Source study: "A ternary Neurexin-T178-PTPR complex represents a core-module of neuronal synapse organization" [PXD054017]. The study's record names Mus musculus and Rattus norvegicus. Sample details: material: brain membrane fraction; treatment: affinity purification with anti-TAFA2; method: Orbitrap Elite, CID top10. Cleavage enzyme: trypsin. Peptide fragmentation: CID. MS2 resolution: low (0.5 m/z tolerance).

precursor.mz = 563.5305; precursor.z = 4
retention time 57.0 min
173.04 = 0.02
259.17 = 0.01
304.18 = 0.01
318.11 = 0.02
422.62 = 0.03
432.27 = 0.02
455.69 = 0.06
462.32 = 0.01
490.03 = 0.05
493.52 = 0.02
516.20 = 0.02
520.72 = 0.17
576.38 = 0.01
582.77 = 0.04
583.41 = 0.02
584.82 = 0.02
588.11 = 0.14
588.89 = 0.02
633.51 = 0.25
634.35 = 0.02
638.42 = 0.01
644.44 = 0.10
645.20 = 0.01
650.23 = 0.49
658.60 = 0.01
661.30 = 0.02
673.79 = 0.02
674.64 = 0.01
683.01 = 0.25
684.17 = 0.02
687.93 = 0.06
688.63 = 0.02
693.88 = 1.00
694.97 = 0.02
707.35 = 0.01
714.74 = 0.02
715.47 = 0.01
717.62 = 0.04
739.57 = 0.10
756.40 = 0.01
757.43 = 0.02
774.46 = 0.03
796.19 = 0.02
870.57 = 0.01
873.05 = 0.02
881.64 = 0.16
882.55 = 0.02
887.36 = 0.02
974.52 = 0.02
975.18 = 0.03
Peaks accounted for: [(432.27, "y7²⁺"), (582.77, "y10²⁺ +ADN[Deamidated]"), (633.51, "y11²⁺ +T"), (422.62, "y11³⁺"), (683.01, "y12²⁺ +V"), (455.69, "y12³⁺"), (739.57, "y13²⁺ +L"), (796.19, "y14²⁺ +L"), (881.64, "y16²⁺ +GN"), (588.11, "y16³⁺"), (974.52, "y17²⁺ +W"), (650.23, "y17³⁺"), (693.88, "y18³⁺ +M"), (717.62, "y19³⁺ +A"), (173.04, "b2 +TA"), (774.46, "b7"), (673.79, "y12-H2O²⁺")]
Rank 1: TAMWGNLLVTADN[Deamidated]SKEKESR
Probability correct: 90%
Next best: n/a
Modified residues: deamidation on N13
Formula: C95H155N27O34S
Mass error: -1.0 ppm
Explained intensity: 76%
Cleavages seen: 10 of 19
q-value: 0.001
Residues the ladder does not order: G5-N6, A11-N13, S14-R20